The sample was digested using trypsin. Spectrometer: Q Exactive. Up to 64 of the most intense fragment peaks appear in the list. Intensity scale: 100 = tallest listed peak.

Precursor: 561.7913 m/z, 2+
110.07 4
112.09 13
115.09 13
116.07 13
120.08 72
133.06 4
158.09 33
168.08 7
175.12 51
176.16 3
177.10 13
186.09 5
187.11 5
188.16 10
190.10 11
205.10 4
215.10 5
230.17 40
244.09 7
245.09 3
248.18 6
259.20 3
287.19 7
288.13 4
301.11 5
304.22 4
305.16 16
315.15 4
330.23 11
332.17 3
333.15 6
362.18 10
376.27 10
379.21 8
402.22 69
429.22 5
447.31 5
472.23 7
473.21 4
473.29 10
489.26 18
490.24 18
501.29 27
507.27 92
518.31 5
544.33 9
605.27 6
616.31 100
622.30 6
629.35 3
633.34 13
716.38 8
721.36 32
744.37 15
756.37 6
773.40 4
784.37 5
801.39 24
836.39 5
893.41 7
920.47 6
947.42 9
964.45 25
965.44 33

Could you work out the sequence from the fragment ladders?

The precursor sits at m/z 561.7913 with charge 2+, so the neutral mass is 1121.568 Da.

y ladder from the C-terminus, baseline water + proton = 19.018:
y1 175.12: +156.10 = R
y3 379.21: +204.09 = possibly F + G (order not shown)
y4 507.27: +128.06 = Q
y5 622.30: +115.03 = D
y6 721.36: +99.06 = V
y7 836.39: +115.03 = D
Final y -> MH+: 286.19 = G with the terminal +229.16

b ions: N-terminus first, starting mass one proton (1.007):
b1 287.19: +286.18 = G with the terminal +229.16
b2 402.22: +115.03 = D
b3 501.29: +99.07 = V
b4 616.31: +115.02 = D
b5 744.37: +128.06 = Q
b6 801.39: +57.02 = G
The gap from the last b ion to the whole peptide (MH+, less water) is 303.17, which corresponds to possibly F + R (order not shown)

The complement of y 175.12 lies 147.07 from b 801.39: F

Peptide match (+229.16)-GDVDQGFR; calc. mass 1121.567 Da.

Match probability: 99%
Ions assigned: {"112.09": "immonium R-NH3", "120.08": "immonium F", "158.09": "y1-NH3", "175.12": "y1", "177.10": "int(GF-CO)", "186.09": "int(QG)", "187.11": "int(DV-CO)", "205.10": "int(GF)", "215.10": "int(DV)", "230.17": "tag ion", "244.09": "int(DQ)", "259.20": "a1", "287.19": "b1", "301.11": "int(DQG)", "305.16": "y2-NH3", "333.15": "int(QGF)", "362.18": "y3-NH3", "379.21": "y3", "402.22": "b2", "473.29": "a3", "489.26": "y4-H2O", "490.24": "y4-NH3", "501.29": "b3", "507.27": "y4", "605.27": "y5-NH3", "616.31": "b4", "622.30": "y5", "716.38": "a5", "721.36": "y6", "744.37": "b5", "773.40": "a6", "784.37": "b6-NH3", "801.39": "b6", "836.39": "y7"}